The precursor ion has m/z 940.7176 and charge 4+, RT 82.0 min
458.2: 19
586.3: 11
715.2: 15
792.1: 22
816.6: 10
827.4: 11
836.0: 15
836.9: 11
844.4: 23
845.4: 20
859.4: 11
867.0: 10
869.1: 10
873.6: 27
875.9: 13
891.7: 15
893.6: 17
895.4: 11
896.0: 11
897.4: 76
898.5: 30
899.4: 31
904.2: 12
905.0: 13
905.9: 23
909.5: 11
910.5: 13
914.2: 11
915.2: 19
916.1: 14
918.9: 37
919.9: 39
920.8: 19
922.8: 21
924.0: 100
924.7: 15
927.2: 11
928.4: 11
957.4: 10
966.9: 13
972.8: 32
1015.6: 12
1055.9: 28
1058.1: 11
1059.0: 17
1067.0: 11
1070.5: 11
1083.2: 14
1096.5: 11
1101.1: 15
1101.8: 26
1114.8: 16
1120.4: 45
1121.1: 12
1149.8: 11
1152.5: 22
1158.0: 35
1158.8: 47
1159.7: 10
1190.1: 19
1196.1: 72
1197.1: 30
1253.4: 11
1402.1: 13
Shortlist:
1. SAHLC[Carbamidomethyl]QPEGIHIC[Carbamidomethyl]DGTEAENTAILALLEEQGLIR with an M+1 precursor - 0.70
2. SAHLC[Carbamidomethyl]QPEGIHIC[Carbamidomethyl]DGTEAEN[Deamidated]TAILALLEEQGLIR - 0.10
3. SAHLC[Carbamidomethyl]Q[Deamidated]PEGIHIC[Carbamidomethyl]DGTEAENTAILALLEEQGLIR - 0.05
4. other - 0.15
Matched peaks for the leading candidate: 458.2: y4, 586.3: y5, 715.2: y6, 827.4: y7-NH3 or y15²⁺, 836.0: b23³⁺, 844.4: y7, 873.6: b24³⁺, 897.4: b25³⁺, 957.4: y8, 972.8: b27³⁺, 1070.5: y9, 1120.4: b31³⁺, 1158.0: b32³⁺, 1196.1: b33³⁺ or b22²⁺, 1253.4: b23²⁺, 1402.1: b26²⁺

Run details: The digesting enzyme was trypsin. These are CID spectra. MS2 resolution: low (0.5 m/z tolerance).